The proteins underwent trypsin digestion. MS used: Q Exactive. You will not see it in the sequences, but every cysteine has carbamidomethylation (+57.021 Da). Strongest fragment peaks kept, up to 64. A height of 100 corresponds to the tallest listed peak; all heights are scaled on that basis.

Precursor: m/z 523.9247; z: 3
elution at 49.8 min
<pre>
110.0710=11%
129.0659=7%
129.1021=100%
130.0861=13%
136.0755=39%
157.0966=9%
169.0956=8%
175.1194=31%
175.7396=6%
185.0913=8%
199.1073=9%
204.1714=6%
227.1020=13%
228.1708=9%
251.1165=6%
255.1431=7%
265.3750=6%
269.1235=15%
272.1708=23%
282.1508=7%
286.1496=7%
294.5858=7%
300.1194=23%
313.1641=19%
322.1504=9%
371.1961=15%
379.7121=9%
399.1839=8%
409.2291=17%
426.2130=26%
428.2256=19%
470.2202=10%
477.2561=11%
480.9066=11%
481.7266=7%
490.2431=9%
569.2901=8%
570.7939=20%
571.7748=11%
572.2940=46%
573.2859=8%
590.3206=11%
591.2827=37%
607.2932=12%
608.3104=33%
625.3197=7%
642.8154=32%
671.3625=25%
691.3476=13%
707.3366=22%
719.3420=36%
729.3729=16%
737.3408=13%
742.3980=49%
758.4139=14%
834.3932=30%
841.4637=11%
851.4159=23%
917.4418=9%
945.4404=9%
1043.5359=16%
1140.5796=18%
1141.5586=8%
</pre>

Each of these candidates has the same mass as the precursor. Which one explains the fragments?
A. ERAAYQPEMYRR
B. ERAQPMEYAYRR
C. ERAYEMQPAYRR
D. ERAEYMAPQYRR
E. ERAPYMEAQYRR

(A)

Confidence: confident, 99%
Fragment ions: imm. Y 136.0755 | y1 175.1194 | b2-NH3 269.1235 | b2 286.1496 | y4++ 313.1641 | y6++ 426.2130 | b4 428.2256 | y3-NH3 477.2561 | y11+++ 480.9066 | y7-NH3++ 481.7266 | y7++ 490.2431 | y8++ 571.7748 | b5-H2O 573.2859 | b5 591.2827 | y9++ 607.2932 | y4 625.3197 | y10++ 642.8154 | a6 691.3476 | b6 719.3420 | y5-NH3 737.3408 | y6-NH3 834.3932 | y6 851.4159 | a8 917.4418 | b8 945.4404
Probably mixed in: VKTTPSDVAVYHPR [z=3] - b2 228.1708 | y2 272.1708 | y3 409.2291 | y4 572.2940 | y5 671.3625 | b7 729.3729 | y6 742.3980 | y7 841.4637 | y10 1140.5796